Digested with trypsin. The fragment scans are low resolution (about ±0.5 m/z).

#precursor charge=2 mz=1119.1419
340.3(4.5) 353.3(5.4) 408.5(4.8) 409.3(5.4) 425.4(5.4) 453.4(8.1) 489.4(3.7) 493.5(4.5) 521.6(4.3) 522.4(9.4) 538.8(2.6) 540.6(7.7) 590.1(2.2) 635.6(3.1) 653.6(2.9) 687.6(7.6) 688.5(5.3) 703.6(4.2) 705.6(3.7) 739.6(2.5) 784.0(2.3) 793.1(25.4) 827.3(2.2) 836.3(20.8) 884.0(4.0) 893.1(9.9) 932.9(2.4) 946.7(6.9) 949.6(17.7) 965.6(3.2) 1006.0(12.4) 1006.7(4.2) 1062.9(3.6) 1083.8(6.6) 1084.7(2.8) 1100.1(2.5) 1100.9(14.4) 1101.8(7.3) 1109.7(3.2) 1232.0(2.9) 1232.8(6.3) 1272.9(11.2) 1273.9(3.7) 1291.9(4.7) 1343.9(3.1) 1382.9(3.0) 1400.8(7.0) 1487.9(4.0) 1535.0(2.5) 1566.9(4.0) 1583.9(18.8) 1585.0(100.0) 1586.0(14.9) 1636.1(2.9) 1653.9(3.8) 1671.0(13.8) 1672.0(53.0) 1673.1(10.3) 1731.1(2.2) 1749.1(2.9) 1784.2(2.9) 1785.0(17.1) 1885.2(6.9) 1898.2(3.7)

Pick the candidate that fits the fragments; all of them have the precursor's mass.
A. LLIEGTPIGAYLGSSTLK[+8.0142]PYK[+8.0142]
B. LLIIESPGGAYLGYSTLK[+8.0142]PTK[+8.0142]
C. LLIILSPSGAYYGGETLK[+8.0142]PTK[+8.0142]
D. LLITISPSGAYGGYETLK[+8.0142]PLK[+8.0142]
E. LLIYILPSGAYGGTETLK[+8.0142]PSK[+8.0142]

C, i.e. LLIILSPSGAYYGGETLK[+8.0142]PTK[+8.0142]. Matching the b and y ions to the spectrum gives 10 for A, 15 for B, 28 for C, 5 for D and 5 for E.

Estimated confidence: 99%
Identified fragments: {"340.3": "b3", "353.3": "y3", "425.4": "a4", "453.4": "b4", "489.4": "y4", "635.6": "b6-H2O", "653.6": "b6", "703.6": "y6", "793.1": "y15^2+", "836.3": "y16^2+", "893.1": "y17^2+", "946.7": "y9", "949.6": "y18^2+", "965.6": "b10", "1006.0": "y19^2+", "1062.9": "y20^2+", "1109.7": "y10", "1272.9": "y11", "1291.9": "b12", "1343.9": "y12", "1382.9": "y13-H2O", "1400.8": "y13", "1487.9": "y14", "1535.0": "b15", "1566.9": "y15-H2O", "1585.0": "y15", "1586.0": "y15 isotope", "1636.1": "b16", "1653.9": "y16-H2O", "1672.0": "y16", "1673.1": "y16 isotope", "1731.1": "b17-H2O", "1749.1": "b17", "1785.0": "y17", "1885.2": "b18", "1898.2": "y18"}